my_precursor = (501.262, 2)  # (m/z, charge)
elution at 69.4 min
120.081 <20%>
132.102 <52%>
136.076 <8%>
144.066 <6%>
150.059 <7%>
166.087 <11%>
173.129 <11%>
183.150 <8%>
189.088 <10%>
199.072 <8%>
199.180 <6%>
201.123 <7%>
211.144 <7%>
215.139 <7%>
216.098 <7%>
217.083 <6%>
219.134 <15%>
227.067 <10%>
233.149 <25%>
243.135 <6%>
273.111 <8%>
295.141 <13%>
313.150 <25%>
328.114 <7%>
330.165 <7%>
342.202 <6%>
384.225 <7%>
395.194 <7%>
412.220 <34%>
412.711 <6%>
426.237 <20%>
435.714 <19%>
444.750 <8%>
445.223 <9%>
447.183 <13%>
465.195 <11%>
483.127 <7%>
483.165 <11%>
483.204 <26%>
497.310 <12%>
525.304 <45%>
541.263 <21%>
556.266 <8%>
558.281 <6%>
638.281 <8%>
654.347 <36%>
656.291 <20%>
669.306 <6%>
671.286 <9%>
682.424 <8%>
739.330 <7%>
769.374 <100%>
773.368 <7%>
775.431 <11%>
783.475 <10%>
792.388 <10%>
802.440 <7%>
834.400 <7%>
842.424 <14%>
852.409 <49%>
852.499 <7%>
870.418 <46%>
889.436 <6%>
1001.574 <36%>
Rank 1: LPSQVEDTL
Probability correct: 95%
Modified residues: none
Matched intensity: 60%
Cleavages seen: 6 of 8
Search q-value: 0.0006
Species: Homo sapiens
Annotation:
y1	132.102
y2	233.149
b2	211.144
b4	426.237
b5	525.304
b6	654.347
b7	769.374
b8	870.418
y2-H2O	215.139
y3-H2O	330.165
y5-H2O	558.281
y7-H2O	773.368
b8-H2O	852.409
a2	183.150
a5	497.310
a8	842.424
int(DT-CO)	189.088
int(DT-H2O)	199.072
int(SQ)	216.098
int(DT)	217.083
int(PSQ-H2O)	295.141
int(PSQ)	313.150
int(PSQV)	412.220
int(PSQVE)	541.263
int(PSQVED)	656.291

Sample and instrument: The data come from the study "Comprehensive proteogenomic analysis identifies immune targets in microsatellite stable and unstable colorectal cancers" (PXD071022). Material from Homo sapiens was analysed. Sample details: material: primary tumor tissue (rectum); clinical group: rectum adenocarcinoma; extract: HLA class I peptides (W6/32 immunoprecipitation). The workflow contained no protease digestion step. MS instrument: Orbitrap Ascend.